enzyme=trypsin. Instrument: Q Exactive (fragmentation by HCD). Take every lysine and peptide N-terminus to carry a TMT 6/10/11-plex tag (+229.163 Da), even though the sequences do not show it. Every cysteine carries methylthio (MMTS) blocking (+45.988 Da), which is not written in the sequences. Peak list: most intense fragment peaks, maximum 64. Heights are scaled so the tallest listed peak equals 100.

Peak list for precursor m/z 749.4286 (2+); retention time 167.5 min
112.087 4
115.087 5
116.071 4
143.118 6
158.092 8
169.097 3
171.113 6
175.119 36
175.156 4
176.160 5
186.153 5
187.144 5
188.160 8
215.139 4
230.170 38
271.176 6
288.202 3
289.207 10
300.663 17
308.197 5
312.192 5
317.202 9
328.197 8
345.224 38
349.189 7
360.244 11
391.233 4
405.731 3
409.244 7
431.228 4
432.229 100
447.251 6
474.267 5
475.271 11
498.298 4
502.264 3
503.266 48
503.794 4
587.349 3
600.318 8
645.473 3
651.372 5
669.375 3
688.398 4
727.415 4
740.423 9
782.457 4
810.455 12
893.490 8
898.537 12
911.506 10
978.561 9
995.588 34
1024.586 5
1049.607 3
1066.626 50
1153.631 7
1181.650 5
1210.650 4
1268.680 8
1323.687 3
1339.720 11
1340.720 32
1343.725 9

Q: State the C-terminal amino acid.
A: R = arginine.

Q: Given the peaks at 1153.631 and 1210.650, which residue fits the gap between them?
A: That is a gap of 57.019, so it matches glycine (G) (residue mass 57.021).

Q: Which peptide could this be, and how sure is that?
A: SDAPPLTLEGIR, probability 99%

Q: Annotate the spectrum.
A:
112.09  Imm-R-NH3
143.12  int(GI-CO)
158.09  y(1)-NH3
169.10  int(AP)
171.11  int(GI)
175.12  y(1)
187.14  int(LT-CO)
215.14  int(LT)
230.17  intact tag
271.18  y(2)-NH3
288.20  y(2)
289.21  a(1)
308.20  int(PPL)
312.19  int(PLT)
317.20  b(1)
328.20  y(3)-NH3
345.22  y(3)
409.24  int(PPLT)
432.23  b(2)
474.27  y(4)
475.27  a(3)
498.30  y(9)^2+
503.27  b(3)
587.35  y(5)
600.32  b(4)
651.37  int(PPLTLE)
688.40  y(6)
740.42  p-H2O^2+
782.46  a(6)
810.46  b(6)
893.49  b(7)-H2O
898.54  y(8)
911.51  b(7)
978.56  y(9)-NH3
995.59  y(9)
1024.59  b(8)
1049.61  y(10)-NH3
1066.63  y(10)
1153.63  b(9)
1181.65  y(11)
1210.65  b(10)

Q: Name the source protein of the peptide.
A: Acyl carrier protein (NDUFAB1, G1SV75), residues 69 to 80.

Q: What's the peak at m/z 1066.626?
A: m/z 1066.626 represents y(10), namely the last 10 residues (APPLTLEGIR), charge 1+.